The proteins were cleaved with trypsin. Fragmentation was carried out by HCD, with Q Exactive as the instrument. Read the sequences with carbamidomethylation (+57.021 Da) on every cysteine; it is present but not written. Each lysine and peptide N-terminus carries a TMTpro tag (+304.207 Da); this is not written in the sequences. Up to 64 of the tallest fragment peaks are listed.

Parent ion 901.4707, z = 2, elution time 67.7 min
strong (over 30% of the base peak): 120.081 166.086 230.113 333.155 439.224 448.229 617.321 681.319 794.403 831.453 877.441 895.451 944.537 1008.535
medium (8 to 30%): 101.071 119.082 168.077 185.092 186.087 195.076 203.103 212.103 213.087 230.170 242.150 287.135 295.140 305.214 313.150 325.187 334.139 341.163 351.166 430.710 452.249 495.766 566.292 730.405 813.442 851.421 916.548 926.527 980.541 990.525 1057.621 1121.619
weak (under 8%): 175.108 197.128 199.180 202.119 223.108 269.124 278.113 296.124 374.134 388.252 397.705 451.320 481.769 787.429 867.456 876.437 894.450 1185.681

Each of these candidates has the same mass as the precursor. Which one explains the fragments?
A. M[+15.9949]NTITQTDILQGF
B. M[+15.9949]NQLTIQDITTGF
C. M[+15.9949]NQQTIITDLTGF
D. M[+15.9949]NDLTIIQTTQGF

The answer is M[+15.9949]NDLTIIQTTQGF, option D.

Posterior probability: 99%
Ion assignments: 166.086 y1 | 223.108 y2 | 351.166 y3 | 452.249 b1 | 566.292 b2 | 681.319 b3 | 794.403 b4 | 895.451 b5 | 1008.535 b6 | 1121.619 b7 | 333.155 y3-H2O | 334.139 y3-NH3 | 617.321 b3-CH4SO | 730.405 b4-CH4SO | 831.453 b5-CH4SO | 877.441 b5-H2O | 944.537 b6-CH4SO | 990.525 b6-H2O | 1057.621 b7-CH4SO | 1185.681 b8-CH4SO | 867.456 a5 | 980.541 a6 | 269.124 internal TQG-H2O | 287.135 internal TQG | 101.071 imm(Q) | 120.081 imm(F) | 305.214 intact tag